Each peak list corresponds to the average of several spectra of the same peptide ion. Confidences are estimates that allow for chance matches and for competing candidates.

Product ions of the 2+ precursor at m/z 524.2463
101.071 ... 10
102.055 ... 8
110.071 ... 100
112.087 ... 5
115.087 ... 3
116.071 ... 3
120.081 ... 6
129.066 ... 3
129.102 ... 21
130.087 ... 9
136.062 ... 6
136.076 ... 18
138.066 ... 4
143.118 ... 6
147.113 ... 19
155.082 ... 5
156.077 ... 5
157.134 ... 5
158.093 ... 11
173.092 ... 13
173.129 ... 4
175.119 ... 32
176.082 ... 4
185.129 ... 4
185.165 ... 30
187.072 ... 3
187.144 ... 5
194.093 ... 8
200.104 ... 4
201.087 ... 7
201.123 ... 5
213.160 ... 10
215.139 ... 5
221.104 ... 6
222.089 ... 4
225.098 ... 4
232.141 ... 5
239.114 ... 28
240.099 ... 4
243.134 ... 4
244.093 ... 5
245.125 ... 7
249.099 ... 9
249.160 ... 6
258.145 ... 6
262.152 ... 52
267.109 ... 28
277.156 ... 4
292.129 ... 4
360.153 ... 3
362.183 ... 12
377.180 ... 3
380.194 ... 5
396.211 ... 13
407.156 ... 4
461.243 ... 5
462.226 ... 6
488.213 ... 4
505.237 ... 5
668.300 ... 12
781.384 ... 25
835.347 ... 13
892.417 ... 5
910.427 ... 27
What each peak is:
175.119	y1
262.152	y2
377.180	y3
505.237	y4
668.300	y5
781.384	y6
910.427	y7
267.109	b2
380.194	b3
158.093	y1-NH3
245.125	y2-NH3
360.153	y3-NH3
488.213	y4-NH3
892.417	y7-H2O
249.099	b2-H2O
362.183	b3-H2O
239.114	a2
215.139	internal EL-CO
243.134	internal EL
244.093	internal QD
249.160	internal LY-CO
277.156	internal LY
292.129	internal YQ
407.156	internal YQD
101.071	immonium Q
102.055	immonium E
110.071	immonium H
112.087	immonium R-NH3
136.076	immonium Y
Proposed peptide: HELYQDSR
Match confidence: 99%
PTMs: none; Formula: C44H66N14O16; Bonds covered: 7 of 7; Source protein: Autoinducer-2 kinase (lsrK, P77432); Species: Escherichia coli; Order taken from the database: none

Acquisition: Organism of origin: Escherichia coli. Peptide fragmentation: HCD.